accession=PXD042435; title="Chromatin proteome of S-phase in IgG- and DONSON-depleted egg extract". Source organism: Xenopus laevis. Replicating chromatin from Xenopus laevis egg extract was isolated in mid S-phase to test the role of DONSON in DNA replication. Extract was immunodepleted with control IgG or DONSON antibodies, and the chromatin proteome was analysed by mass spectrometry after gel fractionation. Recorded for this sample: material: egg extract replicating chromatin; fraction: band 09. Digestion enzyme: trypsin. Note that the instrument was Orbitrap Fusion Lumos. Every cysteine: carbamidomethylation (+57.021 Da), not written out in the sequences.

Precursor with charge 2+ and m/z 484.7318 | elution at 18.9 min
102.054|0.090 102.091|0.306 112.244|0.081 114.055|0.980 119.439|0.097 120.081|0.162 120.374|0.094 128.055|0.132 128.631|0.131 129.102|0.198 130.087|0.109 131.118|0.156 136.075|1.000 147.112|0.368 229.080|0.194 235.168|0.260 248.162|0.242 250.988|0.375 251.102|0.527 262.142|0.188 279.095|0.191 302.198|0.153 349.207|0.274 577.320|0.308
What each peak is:
b1 114.06
y1-H2O 129.10
y1-NH3 130.09
imm. Y 136.08
y1 147.11
b2 229.08
y2 248.16
internal-DY-CO 251.10
internal-DY 279.10
y3 349.21
y5 577.32
Peptide call: [Acetyl]-ADYDLTTK [very strong, 99%]
Formula: C42H65N9O17 | Precursor error: -0.8 ppm | Matched intensity: 66% | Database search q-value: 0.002 | Order not shown by the fragments: D4-L5